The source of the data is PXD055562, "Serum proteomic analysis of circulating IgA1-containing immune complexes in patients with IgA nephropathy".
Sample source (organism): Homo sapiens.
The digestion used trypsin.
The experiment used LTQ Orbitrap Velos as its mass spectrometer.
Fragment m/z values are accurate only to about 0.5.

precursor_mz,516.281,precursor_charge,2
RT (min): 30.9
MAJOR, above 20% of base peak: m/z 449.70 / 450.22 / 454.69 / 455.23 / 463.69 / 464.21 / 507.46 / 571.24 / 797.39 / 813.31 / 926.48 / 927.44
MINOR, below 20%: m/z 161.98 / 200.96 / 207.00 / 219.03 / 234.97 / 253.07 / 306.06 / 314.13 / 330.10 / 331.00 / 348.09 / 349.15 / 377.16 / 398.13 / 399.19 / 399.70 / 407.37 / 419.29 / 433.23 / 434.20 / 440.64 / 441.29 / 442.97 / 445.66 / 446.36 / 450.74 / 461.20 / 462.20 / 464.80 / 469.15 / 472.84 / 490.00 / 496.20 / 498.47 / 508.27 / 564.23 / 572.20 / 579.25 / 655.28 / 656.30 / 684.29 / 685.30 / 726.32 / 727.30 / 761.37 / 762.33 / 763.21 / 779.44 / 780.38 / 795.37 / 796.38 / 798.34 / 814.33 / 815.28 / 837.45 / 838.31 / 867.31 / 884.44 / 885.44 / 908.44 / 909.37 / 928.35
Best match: FSLLGHASIS
Chance of being right: 0.99
Not ruled out: -
Mods: none
Chemical formula: C47H74N12O14
Cleavages seen: 7 of 9
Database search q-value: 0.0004
Observed mass: 1030.547 Da
Termini: one end was not made by the enzyme
Order taken from the database: F1-S2, G5-H6
What each peak is: 219.03 [y2] | 306.06 [y3] | 377.16 [y4] | 571.24 [y6] | 684.29 [y7] | 797.39 [y8] | 399.19 [y8^2] | 234.97 [b2] | 348.09 [b3] | 461.20 [b4] | 655.28 [b6] | 726.32 [b7] | 813.31 [b8] | 926.48 [b9] | 463.69 [b9^2] | 779.44 [y8-H2O] | 330.10 [b3-H2O] | 795.37 [b8-H2O] | 908.44 [b9-H2O] | 207.00 [a2] | 433.23 [a4] | 507.46 [p-H2O^2] | 462.20 [b4 iso1] | 572.20 [y6 iso1] | 656.30 [b6 iso1] | 685.30 [y7 iso1] | 727.30 [b7 iso1] | 798.34 [y8 iso1] | 814.33 [b8 iso1] | 909.37 [b9-H2O iso1] | 927.44 [b9 iso1]